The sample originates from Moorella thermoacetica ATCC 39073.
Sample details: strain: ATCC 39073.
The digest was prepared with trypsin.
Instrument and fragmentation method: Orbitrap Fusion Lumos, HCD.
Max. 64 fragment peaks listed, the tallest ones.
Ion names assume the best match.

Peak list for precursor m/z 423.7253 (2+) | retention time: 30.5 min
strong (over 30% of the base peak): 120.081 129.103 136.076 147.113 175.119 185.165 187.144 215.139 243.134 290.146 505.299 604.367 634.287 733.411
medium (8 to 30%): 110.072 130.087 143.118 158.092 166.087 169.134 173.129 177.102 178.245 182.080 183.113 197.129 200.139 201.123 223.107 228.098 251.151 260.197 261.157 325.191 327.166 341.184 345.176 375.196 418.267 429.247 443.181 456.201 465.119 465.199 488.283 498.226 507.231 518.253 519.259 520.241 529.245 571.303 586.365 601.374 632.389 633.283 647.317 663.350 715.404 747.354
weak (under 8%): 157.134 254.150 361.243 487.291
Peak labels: 147.113 = y1 | 261.157 = y3 | 375.196 = y4 | 488.283 = y5 | 601.374 = y6 | 715.404 = y7 | 129.103 = y1-H2O | 130.087 = y1-NH3
Peptide call: MNILNGGK
Posterior probability: 0.90
Could also be: none
Chemical formula: C35H63N11O11S | Monoisotopic mass: 845.4429 Da | Observed mass: 845.436 Da | Order not shown by the fragments: none